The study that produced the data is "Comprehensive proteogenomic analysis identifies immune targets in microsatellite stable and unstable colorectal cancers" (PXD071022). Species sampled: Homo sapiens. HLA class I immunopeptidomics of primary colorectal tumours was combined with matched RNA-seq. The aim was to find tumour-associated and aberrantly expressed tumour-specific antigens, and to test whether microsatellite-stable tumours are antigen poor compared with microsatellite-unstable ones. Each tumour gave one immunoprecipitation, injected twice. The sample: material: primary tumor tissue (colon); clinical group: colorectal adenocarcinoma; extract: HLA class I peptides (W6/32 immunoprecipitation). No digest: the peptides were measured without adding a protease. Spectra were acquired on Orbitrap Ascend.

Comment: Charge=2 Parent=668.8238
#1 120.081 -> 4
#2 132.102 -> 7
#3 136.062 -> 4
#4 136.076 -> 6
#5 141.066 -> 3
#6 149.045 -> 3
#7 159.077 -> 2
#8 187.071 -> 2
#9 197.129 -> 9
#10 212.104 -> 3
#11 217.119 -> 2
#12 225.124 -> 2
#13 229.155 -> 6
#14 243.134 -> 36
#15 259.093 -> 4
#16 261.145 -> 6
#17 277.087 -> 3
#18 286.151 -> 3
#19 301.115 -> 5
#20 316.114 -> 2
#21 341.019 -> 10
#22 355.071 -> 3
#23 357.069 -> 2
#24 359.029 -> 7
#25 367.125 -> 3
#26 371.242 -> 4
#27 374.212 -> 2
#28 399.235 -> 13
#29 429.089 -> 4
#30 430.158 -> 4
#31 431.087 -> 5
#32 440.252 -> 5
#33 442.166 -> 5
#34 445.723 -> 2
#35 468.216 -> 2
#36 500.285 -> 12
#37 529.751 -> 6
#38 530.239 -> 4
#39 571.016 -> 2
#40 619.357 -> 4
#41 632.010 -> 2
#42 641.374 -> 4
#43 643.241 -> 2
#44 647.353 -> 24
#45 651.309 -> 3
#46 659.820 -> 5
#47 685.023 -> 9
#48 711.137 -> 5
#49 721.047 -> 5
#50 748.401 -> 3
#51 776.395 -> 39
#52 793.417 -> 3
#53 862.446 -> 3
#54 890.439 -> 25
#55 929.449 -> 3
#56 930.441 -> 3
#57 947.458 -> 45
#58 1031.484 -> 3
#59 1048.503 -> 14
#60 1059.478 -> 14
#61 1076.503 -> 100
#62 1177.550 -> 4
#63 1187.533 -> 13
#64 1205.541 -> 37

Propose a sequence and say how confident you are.
#1 REITFENGEEL | 99%

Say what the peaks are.
120.08 is imm(F), 132.10 is y1+, 159.08 is int GE-CO, 187.07 is int GE, 243.13 is y2-H2O+, 259.09 is int EE, 261.15 is y2+, 286.15 is b2+, 301.12 is int ENG, 316.11 is int GEE, 371.24 is a3+, 399.24 is b3+, 430.16 is int ENGE, 445.72 is b7++, 500.29 is b4+, 529.75 is b9-H2O++, 530.24 is b9-NH3++, 619.36 is a5+, 647.35 is b5+, 659.82 is p-H2O++, 748.40 is a6+, 776.40 is b6+, 862.45 is a7+, 890.44 is b7+, 929.45 is b8-H2O+, 930.44 is b8-NH3+, 947.46 is b8+, 1048.50 is a9+, 1059.48 is b9-NH3+, 1076.50 is b9+, 1177.55 is a10+, 1187.53 is b10-H2O+, 1205.54 is b10+

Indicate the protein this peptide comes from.
Endoplasmic reticulum resident protein 44 (ERP44, Q9BS26), residues 246 to 256.